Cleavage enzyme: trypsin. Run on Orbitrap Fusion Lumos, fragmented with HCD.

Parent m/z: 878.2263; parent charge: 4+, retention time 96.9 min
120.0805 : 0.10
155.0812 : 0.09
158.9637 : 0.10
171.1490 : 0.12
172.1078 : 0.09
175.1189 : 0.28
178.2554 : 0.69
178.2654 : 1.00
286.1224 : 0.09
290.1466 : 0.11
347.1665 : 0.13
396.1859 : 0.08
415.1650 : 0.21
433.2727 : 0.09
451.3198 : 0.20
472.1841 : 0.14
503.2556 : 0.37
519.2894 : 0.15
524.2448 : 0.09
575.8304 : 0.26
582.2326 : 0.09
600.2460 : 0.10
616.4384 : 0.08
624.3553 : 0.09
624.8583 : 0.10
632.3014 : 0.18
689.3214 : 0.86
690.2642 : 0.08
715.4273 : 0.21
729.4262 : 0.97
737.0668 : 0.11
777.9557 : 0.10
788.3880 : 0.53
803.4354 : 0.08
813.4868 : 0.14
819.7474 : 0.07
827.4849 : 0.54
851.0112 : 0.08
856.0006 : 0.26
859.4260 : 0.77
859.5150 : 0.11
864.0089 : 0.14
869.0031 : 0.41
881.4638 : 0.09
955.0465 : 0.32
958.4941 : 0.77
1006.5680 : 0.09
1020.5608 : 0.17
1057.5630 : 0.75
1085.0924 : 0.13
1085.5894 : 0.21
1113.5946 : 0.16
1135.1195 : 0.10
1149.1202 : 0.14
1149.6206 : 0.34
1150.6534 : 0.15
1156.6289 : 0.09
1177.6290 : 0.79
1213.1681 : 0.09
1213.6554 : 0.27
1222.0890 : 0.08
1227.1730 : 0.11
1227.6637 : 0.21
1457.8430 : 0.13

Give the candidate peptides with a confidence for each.
#1 [TMTpro]-QGLYDRLPPLPVTPGMEGAGVVVAVGEGVGDR (prob. 0.99)

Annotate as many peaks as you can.
175.1189: y(1), 290.1466: y(2), 347.1665: y(3), 503.2556: y(5), 632.3014: y(6), 689.3214: y(7), 788.3880: y(8), 859.4260: y(9), 958.4941: y(10), 1057.5630: y(11), 1156.6289: y(12), 1213.6554: y(13), 433.2727: b(1), 881.4638: b(5), 519.2894: b(6)++, 1150.6534: b(7), 575.8304: b(7)++, 624.3553: b(8)++, 1457.8430: b(10), 729.4262: b(10)++, 777.9557: b(11)++, 827.4849: b(12)++, 955.0465: b(15)++, 1020.5608: b(16)++, 1085.0924: b(17)++, 1113.5946: b(18)++, 1149.1202: b(19)++, 1177.6290: b(20)++, 1227.1730: b(21)++, 869.0031: b(13)-H2O++, 155.0812: internal-PG, 286.1224: internal-PGM, 415.1650: internal-PGME, 472.1841: internal-PGMEG, 624.8583: b(8)++ 13C, 1085.5894: b(17)++ 13C, 1149.6206: b(19)++ 13C

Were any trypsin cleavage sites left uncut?
1, located after R6.